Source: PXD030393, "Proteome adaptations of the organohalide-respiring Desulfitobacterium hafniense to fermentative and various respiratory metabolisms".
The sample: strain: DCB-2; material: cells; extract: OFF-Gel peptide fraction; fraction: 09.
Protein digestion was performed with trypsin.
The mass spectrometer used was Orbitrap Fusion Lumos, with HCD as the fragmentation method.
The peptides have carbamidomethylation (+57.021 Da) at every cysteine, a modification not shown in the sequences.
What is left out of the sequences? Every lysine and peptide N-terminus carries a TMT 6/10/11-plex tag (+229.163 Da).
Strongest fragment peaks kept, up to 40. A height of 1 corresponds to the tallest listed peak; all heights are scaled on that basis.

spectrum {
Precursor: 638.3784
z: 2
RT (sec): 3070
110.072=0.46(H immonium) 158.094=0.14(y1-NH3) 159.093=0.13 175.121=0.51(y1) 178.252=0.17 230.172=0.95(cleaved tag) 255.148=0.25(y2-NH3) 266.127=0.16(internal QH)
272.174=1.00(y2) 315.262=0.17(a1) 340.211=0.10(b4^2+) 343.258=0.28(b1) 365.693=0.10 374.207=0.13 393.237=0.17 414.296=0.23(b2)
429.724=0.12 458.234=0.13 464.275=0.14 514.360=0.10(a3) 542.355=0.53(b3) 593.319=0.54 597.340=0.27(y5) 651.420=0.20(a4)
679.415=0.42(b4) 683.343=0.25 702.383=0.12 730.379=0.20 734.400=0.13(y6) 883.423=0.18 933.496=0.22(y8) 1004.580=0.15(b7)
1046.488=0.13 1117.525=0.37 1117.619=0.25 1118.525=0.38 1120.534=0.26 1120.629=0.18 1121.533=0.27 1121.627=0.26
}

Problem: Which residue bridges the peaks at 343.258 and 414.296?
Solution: The residue matching the gap of 71.038 is alanine (A), residue mass 71.037.

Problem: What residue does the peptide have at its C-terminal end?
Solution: It is arginine (R).

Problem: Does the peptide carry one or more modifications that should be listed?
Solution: The answer is no.

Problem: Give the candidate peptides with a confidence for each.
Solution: IAQHPVEPR
Assignment confidence: 0.99
Probably mixed in: YAEHQGWR (2+), giving b2 464.275, b3 593.319, y5 683.343, b4 730.379, y7 883.423